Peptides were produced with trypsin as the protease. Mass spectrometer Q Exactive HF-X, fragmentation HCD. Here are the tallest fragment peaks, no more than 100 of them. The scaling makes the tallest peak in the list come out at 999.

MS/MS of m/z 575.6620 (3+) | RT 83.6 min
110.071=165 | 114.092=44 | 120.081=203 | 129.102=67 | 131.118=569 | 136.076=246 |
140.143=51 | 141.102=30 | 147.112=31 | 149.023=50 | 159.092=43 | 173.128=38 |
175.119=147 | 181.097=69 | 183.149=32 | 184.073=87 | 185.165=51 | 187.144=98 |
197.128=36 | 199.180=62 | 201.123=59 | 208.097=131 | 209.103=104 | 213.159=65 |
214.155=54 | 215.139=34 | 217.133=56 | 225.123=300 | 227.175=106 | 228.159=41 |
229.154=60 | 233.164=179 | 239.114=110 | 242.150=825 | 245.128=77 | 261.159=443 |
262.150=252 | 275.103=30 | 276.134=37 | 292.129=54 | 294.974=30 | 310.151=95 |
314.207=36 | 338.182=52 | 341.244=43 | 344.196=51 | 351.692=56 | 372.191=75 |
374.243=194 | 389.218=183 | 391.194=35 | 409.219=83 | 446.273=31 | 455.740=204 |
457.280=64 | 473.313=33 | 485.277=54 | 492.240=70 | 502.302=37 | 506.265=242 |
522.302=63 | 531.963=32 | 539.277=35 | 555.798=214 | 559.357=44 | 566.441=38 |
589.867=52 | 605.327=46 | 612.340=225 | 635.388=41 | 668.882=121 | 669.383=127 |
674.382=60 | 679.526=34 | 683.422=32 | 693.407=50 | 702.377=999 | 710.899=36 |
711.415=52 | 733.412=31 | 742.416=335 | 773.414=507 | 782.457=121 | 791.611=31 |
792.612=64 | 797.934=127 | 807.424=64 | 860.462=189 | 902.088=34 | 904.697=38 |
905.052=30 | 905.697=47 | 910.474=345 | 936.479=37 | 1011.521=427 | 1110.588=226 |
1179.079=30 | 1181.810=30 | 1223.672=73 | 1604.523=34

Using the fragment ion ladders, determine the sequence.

Since the precursor at m/z 575.6620 has charge 3+, its neutral mass is 1723.964 Da.

From a start of water plus a proton (19.018), the y ions read from the C-terminal end:
y1 175.119: +156.101 = R
y2 262.150: +87.031 = S
y3 391.194: +129.044 = E
y4 492.240: +101.046 = T
y5 605.327: +113.087 = L/I
y6 702.377: +97.050 = P
y7 773.414: +71.037 = A
y8 910.474: +137.060 = H
y9 1011.521: +101.047 = T
y10 1110.588: +99.067 = V
y11 1223.672: +113.084 = L/I
Gap from the last y ion to MH+: 501.30 = unidentified residues

Beginning at a proton (1.007), read the b ions from the N-terminus:
b2 242.150: +241.143 = a gap, perhaps L/I + Q
b3 389.218: +147.068 = F
b4 502.302: +113.084 = L/I

The steps fix <gap 241.143>FLLVTHAPLTESR, where a mass stands for residues that they leave open. Any L could be I.

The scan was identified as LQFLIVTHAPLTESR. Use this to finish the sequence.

- LQ: calculated 241.143, observed 241.143
Total: 1723.962 Da calculated, 1723.964 Da from the precursor.

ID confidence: firm
What each peak is: 702.377 (y6); 242.150 (b2); 773.414 (y7); 261.159 (FL internal); 1011.521 (y9); 910.474 (y8); 742.416 (y13++); 225.123 (b2-NH3); 262.150 (y2); 506.265 (y9++); 1110.588 (y10); 612.340 (y11++); 555.798 (y10++); 455.740 (y8++); 120.081 (immonium F); 374.243 (FLI internal); 389.218 (b3); 233.164 (FL-CO internal); 110.071 (immonium H); 175.119 (y1); 669.383 (y12++ isotope); 797.934 (y14-NH3++); 668.882 (y12++); 239.114 (TH internal); 227.175 (LI internal); 209.103 (HA internal); 187.144 (LT-CO internal); 310.151 (THA internal); 409.219 (VTHA internal); 372.191 (b3-NH3); 1223.672 (y11); 492.240 (y4); 213.159 (IV internal); 199.180 (LI-CO internal); 201.123 (VT internal); 351.692 (y6++); 485.277 (b4-NH3); 214.155 (a2); 338.182 (VTH internal); 185.165 (IV-CO internal); 605.327 (y5); 173.128 (VT-CO internal); 276.134 (QF internal); 502.302 (b4); 197.128 (LT-H2O internal); 314.207 (IVT internal); 391.194 (y3); 215.139 (LT internal); 473.313 (FLIV internal); 733.412 (y13-H2O++)